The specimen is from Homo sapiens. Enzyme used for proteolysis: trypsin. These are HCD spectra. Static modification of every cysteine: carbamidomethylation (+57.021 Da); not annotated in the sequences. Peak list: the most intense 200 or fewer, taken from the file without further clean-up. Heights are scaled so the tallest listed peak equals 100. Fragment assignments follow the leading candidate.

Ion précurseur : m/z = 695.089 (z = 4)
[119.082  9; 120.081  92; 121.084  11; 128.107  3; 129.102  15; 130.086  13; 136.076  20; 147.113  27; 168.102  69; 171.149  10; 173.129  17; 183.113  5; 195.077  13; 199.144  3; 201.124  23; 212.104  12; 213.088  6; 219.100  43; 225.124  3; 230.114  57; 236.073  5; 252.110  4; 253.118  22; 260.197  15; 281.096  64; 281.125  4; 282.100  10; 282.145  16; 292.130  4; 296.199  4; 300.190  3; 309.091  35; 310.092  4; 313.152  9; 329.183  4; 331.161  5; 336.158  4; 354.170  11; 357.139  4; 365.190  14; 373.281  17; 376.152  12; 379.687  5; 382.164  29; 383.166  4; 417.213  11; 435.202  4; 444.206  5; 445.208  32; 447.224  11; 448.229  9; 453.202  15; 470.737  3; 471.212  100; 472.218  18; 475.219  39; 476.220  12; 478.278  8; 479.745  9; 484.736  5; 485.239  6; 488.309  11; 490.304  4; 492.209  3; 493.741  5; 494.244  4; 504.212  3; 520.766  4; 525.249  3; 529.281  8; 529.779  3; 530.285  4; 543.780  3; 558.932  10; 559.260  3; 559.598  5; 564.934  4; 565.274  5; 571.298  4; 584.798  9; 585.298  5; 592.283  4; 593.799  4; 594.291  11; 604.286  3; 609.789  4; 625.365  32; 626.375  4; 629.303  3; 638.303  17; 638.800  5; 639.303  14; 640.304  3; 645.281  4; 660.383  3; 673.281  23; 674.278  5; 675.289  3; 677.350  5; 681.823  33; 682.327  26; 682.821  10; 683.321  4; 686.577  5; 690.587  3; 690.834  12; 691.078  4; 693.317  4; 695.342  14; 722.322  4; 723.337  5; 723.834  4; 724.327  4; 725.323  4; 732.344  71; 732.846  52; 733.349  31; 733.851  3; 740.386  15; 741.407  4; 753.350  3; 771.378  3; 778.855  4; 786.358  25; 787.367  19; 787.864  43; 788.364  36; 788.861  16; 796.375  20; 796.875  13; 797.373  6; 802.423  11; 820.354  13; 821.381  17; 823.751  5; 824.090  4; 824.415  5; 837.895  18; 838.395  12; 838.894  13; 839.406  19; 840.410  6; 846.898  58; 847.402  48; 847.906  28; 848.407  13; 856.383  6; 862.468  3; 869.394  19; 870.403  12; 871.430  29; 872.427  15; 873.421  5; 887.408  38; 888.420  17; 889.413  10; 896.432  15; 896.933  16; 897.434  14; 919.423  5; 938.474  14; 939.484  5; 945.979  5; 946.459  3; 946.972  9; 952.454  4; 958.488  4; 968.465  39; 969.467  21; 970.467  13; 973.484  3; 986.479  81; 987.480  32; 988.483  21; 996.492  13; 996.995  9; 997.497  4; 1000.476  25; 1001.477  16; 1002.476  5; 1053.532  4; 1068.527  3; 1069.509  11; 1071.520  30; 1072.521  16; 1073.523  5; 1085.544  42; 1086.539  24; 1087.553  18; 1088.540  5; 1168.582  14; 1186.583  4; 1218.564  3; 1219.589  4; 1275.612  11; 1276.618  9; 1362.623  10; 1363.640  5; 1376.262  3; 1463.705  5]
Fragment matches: 120.08 imm(F), 121.08 imm(F)+i, 129.10 y1-18, 130.09 y1-17, 147.11 y1, 171.15 internal VV-28, 173.13 internal TV-28, 183.11 internal TV-18, 199.14 internal VV, 201.12 internal TV, 212.10 internal TQ-18, 230.11 internal TQ, 260.20 y2, 292.13 internal SGF, 300.19 internal TVV, 313.15 internal TQT-18, 329.18 internal VTQ, 331.16 internal TQT, 373.28 y3, 435.20 b7-18(2+), 444.21 b7(2+), 484.74 b8-18(2+), 488.31 y4, 493.74 b8(2+), 494.24 b8(2+)+i, 564.93 y15(3+), 565.27 y15(3+)+i, 584.80 b10-18(2+), 585.30 b10-18(2+)+i, 593.80 b10(2+), 609.79 y10(2+), 625.37 y5, 629.30 y11-18(2+), 638.30 y11(2+), 638.80 y11(2+)+i, 645.28 a5, 673.28 b5, 674.28 b5+i, 681.82 y12(2+), 682.33 y12(2+)+i, 690.59 precursor-18(4+), 690.83 precursor-17(4+), 723.34 y13-18(2+), 723.83 y13-18(2+)+i, 732.34 y13(2+), 732.85 y13(2+)+i, 733.35 y13(2+)+2i, 733.85 y13(2+)+3i, 740.39 y6, 771.38 b14-18(2+), 786.36 b6, 787.37 b6+i, 787.86 y14-17(2+), 788.36 y14-17(2+)+i, 788.86 y14-17(2+)+2i, 796.38 y14(2+), 796.88 y14(2+)+i, 797.37 y14(2+)+2i, 837.90 y15-18(2+), 838.40 y15-18(2+)+i, 838.89 y15-18(2+)+2i, 846.90 y15(2+), 847.40 y15(2+)+i, 847.91 y15(2+)+2i, 848.41 y15(2+)+3i, 869.39 b7-18, 870.40 b7-18+i, 871.43 y7, 872.43 y7+i, 887.41 b7, 896.43 y16(2+), 896.93 y16(2+)+i, 897.43 y16(2+)+2i, 945.98 y17(2+), 968.47 b8-18, 969.47 b8-18+i, 970.47 b8-18+2i, 986.48 b8, 987.48 b8+i, 988.48 b8+2i, 996.49 y18(2+), 997.00 y18(2+)+i, 997.50 y18(2+)+2i, 1000.48 y8, 1001.48 y8+i, 1002.48 y8+2i, 1068.53 b9-17, 1071.52 y9, 1072.52 y9+i, 1073.52 y9+2i, 1085.54 b9, 1086.54 b9+i, 1168.58 b10-18, 1186.58 b10, 1218.56 y10, 1275.61 y11, 1276.62 y11+i, 1362.62 y12, 1463.71 y13
Best match: FCIN(+0.98)HLTVVTQTSGFAEMDHDLLK - 99%
Modified residues: deamidation on N4
Chemical formula: C122H189N31O39S2
Monoisotopic mass: 2776.3200 Da
Source protein: RCC1 and BTB domain-containing protein 2 (RCBTB2, O95199)
Taxon: Homo sapiens
Residues whose order the peaks leave open: F1-H5